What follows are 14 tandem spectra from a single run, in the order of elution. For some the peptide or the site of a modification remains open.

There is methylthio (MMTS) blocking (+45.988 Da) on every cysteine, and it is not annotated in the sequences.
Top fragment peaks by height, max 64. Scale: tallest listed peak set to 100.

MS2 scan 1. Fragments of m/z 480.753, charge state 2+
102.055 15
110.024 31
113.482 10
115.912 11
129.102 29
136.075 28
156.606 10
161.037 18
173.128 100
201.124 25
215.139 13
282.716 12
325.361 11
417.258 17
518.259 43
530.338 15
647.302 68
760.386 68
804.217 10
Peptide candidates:
- SLLEGQDAK [0.80]
Interpreted peaks: 102.055 = imm E, 129.102 = y1-18, 173.128 = a2, 201.124 = b2, 518.259 = y5, 647.302 = y6, 760.386 = y7

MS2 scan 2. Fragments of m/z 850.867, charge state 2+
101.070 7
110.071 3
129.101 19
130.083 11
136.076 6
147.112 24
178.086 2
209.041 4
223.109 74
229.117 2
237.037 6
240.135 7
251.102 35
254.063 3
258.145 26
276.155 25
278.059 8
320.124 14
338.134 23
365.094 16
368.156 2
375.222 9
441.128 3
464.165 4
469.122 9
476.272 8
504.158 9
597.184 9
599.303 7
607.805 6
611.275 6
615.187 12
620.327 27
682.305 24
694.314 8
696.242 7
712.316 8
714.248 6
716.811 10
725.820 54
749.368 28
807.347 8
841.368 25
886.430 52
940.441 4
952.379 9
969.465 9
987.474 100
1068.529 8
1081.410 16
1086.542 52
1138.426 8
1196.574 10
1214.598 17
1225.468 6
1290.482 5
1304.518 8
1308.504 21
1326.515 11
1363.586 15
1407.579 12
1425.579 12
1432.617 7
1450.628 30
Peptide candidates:
- SYSCQVTHEGSTVEK [0.99]
Interpreted peaks: 101.070 = imm Q, 110.071 = imm H, 129.101 = y1-18, 136.076 = imm Y, 147.112 = y1, 209.041 = internal-SC-28, 223.109 = a2, 229.117 = internal-VE, 237.037 = internal-SC, 251.102 = b2, 258.145 = y2-18, 276.155 = y2, 320.124 = b3-18, 338.134 = b3, 365.094 = internal-SCQ, 368.156 = internal-THE, 375.222 = y3, 464.165 = internal-SCQV, 469.122 = b4-18, 476.272 = y4, 597.184 = b5-18, 607.805 = y11^2+, 615.187 = b5, 620.327 = y6, 682.305 = y12^2+, 696.242 = b6-18, 714.248 = b6, 716.811 = y13-18^2+, 725.820 = y13^2+, 749.368 = y7, 807.347 = y14^2+, 886.430 = y8, 952.379 = b8, 969.465 = y9-18, 987.474 = y9, 1068.529 = y10-18, 1081.410 = b9, 1086.542 = y10, 1138.426 = b10, 1196.574 = y11-18, 1214.598 = y11, 1225.468 = b11, 1308.504 = b12-18, 1326.515 = b12, 1363.586 = y12, 1407.579 = b13-18, 1425.579 = b13, 1432.617 = y13-18, 1450.628 = y13

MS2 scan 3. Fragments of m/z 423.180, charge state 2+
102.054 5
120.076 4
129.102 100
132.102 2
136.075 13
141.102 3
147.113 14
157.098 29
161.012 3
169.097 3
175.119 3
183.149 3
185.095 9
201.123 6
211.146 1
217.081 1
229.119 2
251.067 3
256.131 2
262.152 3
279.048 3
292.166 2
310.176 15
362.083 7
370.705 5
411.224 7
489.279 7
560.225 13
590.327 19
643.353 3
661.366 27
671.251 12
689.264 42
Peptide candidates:
- GVECTYK [0.99]
Interpreted peaks: 102.054 = imm E, 129.102 = a2, 136.075 = imm Y, 147.113 = y1, 157.098 = b2, 201.123 = internal-VE-28, 229.119 = internal-VE, 279.048 = internal-EC, 292.166 = y2-18, 310.176 = y2, 411.224 = y3, 560.225 = y4, 671.251 = y5-18, 689.264 = y5

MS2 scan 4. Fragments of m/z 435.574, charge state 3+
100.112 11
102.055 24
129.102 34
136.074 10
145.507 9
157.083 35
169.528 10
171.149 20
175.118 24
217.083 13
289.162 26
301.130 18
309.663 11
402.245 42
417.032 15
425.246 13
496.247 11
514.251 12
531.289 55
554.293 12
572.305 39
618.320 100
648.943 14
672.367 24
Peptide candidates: none found

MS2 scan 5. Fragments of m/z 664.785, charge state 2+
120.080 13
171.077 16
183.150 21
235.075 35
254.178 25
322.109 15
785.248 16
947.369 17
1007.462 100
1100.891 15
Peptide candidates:
- M[+15.9949]SSPTDASVICR [0.60]
Interpreted peaks: 171.077 = b2-64, 235.075 = b2, 322.109 = b3, 1007.462 = y9

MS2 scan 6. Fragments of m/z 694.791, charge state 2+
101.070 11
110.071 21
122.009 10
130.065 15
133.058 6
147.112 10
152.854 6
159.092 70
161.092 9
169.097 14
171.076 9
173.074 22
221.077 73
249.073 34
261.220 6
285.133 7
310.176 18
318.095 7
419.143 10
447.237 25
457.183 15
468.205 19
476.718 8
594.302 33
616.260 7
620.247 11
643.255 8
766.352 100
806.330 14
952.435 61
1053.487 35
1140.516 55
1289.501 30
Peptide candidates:
- VCSTWGDFHYK [0.99]
Interpreted peaks: 110.071 = imm H, 147.112 = y1, 159.092 = imm W, 221.077 = a2, 249.073 = b2, 285.133 = internal-FH, 310.176 = y2, 318.095 = b3-18, 419.143 = b4-18, 447.237 = y3, 457.183 = internal-GDFH, 468.205 = y7-17^2+, 476.718 = y7^2+, 594.302 = y4, 766.352 = y6, 952.435 = y7, 1053.487 = y8, 1140.516 = y9, 1289.501 = y10

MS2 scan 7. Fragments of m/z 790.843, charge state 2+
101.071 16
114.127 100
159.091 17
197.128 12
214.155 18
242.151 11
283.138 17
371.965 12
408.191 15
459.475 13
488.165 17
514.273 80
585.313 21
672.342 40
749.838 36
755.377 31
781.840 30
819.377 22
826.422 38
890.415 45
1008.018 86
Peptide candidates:
- QLGCGWAM[+15.9949]SAPGNAR [0.90]
Interpreted peaks: 101.071 = a1, 159.091 = imm W, 214.155 = a2, 242.151 = b2, 488.165 = b5-17, 514.273 = y5, 585.313 = y6, 672.342 = y7, 755.377 = y8-64, 781.840 = precursor-18^2+, 819.377 = y8, 826.422 = y9-64, 890.415 = y9

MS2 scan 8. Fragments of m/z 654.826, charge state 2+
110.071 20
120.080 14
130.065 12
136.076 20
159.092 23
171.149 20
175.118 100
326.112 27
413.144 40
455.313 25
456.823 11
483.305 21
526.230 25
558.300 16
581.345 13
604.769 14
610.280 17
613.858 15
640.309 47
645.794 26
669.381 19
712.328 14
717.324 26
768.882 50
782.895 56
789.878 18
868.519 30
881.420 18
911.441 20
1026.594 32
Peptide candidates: no reliable match

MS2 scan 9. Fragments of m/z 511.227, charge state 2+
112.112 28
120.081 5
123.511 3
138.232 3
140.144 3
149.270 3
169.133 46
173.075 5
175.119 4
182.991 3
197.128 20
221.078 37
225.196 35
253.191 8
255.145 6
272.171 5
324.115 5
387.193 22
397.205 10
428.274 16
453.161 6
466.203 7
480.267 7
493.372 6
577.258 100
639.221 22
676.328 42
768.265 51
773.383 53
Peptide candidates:
- CVPVCGVPR [0.90]
Interpreted peaks: 169.133 = internal-VP-28, 175.119 = y1, 197.128 = internal-VP, 221.078 = a2, 255.145 = y2-17, 272.171 = y2, 387.193 = y7^2+, 577.258 = y5, 676.328 = y6, 773.383 = y7

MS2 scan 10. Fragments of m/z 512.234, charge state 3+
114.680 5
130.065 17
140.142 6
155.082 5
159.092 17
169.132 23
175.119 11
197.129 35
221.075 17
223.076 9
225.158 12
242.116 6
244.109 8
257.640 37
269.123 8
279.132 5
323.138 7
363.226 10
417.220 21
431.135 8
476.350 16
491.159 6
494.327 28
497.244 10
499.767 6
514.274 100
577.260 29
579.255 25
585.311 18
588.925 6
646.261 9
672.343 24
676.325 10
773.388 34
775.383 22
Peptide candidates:
- QLGCGWATSAPGNAR [0.90]
Interpreted peaks: 155.082 = internal-PG, 159.092 = imm W, 175.119 = y1, 244.109 = internal-GW, 257.640 = y5^2+, 269.123 = internal-PGN, 417.220 = y4, 497.244 = y5-17, 514.274 = y5, 585.311 = y6, 672.343 = y7, 773.388 = y8

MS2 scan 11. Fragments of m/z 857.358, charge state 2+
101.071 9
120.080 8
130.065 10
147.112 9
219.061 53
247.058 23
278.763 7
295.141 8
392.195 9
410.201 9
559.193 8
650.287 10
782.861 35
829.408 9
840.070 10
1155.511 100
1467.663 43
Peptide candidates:
- CPPSQPFFNEDQMK [0.90]
Interpreted peaks: 101.071 = imm Q, 120.080 = imm F, 147.112 = y1, 219.061 = a2, 247.058 = b2, 392.195 = internal-PFF, 559.193 = b5, 650.287 = y5, 782.861 = y13^2+, 1155.511 = y9, 1467.663 = y12

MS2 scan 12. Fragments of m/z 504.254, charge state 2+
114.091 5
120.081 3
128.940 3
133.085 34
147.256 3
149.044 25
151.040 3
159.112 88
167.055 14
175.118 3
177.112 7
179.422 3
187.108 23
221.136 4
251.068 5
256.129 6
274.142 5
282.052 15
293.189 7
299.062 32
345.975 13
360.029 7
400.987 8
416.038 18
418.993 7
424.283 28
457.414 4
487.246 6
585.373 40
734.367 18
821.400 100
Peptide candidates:
- SVSCPLLSR [0.98]
Interpreted peaks: 159.112 = a2, 175.118 = y1, 187.108 = b2, 256.129 = b3-18, 274.142 = b3, 293.189 = y5^2+, 585.373 = y5, 734.367 = y6, 821.400 = y7

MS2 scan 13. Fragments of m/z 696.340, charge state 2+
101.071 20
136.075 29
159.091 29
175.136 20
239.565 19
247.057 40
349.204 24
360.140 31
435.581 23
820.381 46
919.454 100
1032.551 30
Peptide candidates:
- CPLLVDSEGWVK [0.90]
Interpreted peaks: 159.091 = imm W, 247.057 = b2, 360.140 = b3, 820.381 = y7, 919.454 = y8

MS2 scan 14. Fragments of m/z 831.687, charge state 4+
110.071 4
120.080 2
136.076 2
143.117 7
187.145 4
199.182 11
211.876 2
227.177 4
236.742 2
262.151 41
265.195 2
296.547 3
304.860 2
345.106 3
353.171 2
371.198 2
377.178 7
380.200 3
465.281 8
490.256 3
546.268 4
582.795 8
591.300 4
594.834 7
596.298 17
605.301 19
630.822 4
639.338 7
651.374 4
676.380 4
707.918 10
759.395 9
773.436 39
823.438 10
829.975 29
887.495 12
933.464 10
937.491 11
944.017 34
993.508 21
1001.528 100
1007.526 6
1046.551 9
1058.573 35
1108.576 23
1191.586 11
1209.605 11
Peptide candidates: unknown

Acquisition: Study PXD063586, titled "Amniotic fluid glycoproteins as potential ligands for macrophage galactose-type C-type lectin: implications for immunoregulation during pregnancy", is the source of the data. The analysed material came from Homo sapiens. Protein cleavage by trypsin. Instrument | Orbitrap Exploris 480.